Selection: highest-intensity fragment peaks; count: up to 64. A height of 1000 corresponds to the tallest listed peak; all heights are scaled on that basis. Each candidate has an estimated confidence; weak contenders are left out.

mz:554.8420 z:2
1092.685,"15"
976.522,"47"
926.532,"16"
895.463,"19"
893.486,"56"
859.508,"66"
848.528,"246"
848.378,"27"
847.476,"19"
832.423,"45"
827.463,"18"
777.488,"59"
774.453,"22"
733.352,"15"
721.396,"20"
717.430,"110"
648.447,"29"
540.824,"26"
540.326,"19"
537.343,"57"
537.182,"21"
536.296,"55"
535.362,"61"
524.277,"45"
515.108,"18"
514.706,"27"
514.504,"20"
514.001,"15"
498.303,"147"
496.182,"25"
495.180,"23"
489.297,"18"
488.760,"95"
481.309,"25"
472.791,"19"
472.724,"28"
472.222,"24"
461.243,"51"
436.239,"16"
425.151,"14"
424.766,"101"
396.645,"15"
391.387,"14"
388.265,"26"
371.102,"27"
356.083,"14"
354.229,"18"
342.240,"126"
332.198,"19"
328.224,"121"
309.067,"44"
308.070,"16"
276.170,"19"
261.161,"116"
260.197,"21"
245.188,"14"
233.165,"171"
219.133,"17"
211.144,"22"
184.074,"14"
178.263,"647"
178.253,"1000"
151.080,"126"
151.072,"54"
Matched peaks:
- 260.197: y2 +KI
- 535.362: y4 +FK
- 648.447: y5 +I
- 777.488: y6 +E
- 848.528: y7 +A
- 424.766: y7++
- 481.309: y8++ +L
- 261.161: b2 +FL
- 332.198: b3 +A
- 461.243: b4 +E
- 721.396: b6 +IF
- 489.297: b8++ +KK
- 472.791: y8-NH3++
- 233.165: a2
Top hit: FLAEIFKKI (almost certain, 99%)
Theoretical neutral mass: 1107.6692 Da
Precursor mass error: +0.2 ppm
Intensity explained: 22%
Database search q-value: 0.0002
From protein: Cytoskeleton-associated protein 5 (CKAP5, Q14008)
Organism: Homo sapiens
Neutral mass: 1107.669 Da
Order not fixed by the main ion series: none

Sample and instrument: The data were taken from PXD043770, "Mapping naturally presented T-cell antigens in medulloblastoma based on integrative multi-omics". The sample originates from Homo sapiens. Conditions of this sample: material: brain tumor tissue; clinical group: medulloblastoma; extract: HLA class I immunoprecipitation (W6/32). The peptides were not produced by a protease digestion step. How were the spectra acquired? On Orbitrap Fusion Lumos, using CID.